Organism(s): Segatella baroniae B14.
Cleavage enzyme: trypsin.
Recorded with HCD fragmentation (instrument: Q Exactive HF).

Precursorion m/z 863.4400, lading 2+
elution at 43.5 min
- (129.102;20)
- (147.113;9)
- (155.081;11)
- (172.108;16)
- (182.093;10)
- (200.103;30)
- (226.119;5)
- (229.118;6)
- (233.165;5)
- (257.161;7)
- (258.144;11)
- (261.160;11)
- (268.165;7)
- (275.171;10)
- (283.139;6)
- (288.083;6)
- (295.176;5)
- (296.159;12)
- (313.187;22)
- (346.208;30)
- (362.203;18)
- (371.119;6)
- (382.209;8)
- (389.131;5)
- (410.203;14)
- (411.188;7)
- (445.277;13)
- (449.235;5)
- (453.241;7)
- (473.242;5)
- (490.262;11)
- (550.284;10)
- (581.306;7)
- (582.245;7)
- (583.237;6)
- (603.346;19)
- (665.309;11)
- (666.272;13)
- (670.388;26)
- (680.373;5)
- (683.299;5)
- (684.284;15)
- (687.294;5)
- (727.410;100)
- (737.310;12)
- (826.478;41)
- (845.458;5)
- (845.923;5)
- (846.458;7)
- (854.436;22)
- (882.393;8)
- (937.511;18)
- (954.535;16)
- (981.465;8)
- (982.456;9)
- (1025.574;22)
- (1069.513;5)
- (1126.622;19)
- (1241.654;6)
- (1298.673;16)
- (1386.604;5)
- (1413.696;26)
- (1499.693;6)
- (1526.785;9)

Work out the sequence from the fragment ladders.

The precursor is at m/z 863.4400, its charge is 2+, and its neutral mass is 1724.865 Da.

From a start of water plus a proton (19.018), the y ions read from the C-terminal end:
y1 147.113: +128.095 = K
y2 275.171: +128.058 = Q
y3 346.208: +71.037 = A
y4 445.277: +99.069 = V
y6 670.388: +225.111 = a gap that could be P + Q
y7 727.410: +57.022 = G
y8 826.478: +99.068 = V
y9 954.535: +128.057 = Q
y10 1025.574: +71.039 = A
y11 1126.622: +101.048 = T
y12 1241.654: +115.032 = D
y13 1298.673: +57.019 = G
y14 1413.696: +115.023 = D
y15 1526.785: +113.089 = L/I
From the final y ion to the whole peptide (MH+): 199.09 = a gap that could be A + Q

b ions in order from the N-terminus, measured from a proton (1.007):
b2 200.103: +199.096 = a gap that could be A + Q
b3 313.187: +113.084 = L/I

Putting the steps together: (199.096 Da)LDGDTAQVG(225.111 Da)VAQK. This is not a full sequence. L stands for leucine or isoleucine, which have the same mass.

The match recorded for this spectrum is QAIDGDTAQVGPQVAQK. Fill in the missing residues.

QA weighs 199.096, for the gap of 199.096.
PQ weighs 225.111, for the gap of 225.111.
The whole peptide comes to 1724.869 Da, against 1724.865 measured.

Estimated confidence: 99%
Annotation: 129.102 -> y1-H2O | 147.113 -> y1 | 155.081 -> GP internal | 172.108 -> a2 | 182.093 -> b2-H2O | 200.103 -> b2 | 226.119 -> PQ internal | 229.118 -> ID internal | 257.161 -> y2-H2O | 258.144 -> y2-NH3 | 275.171 -> y2 | 283.139 -> GPQ internal | 288.083 -> DGD internal | 295.176 -> b3-H2O | 296.159 -> b3-NH3 | 313.187 -> b3 | 346.208 -> y3 | 382.209 -> QVGP internal | 389.131 -> DGDT internal | 410.203 -> b4-H2O | 411.188 -> b4-NH3 | 445.277 -> y4 | 583.237 -> b6-NH3 | 670.388 -> y6 | 683.299 -> b7-H2O | 684.284 -> b7-NH3 | 727.410 -> y7 | 826.478 -> y8 | 854.436 -> prec-H2O 2+ | 882.393 -> b9-H2O | 937.511 -> y9-NH3 | 954.535 -> y9 | 981.465 -> b10-H2O | 982.456 -> b10-NH3 | 1025.574 -> y10 | 1126.622 -> y11 | 1241.654 -> y12 | 1298.673 -> y13 | 1413.696 -> y14 | 1526.785 -> y15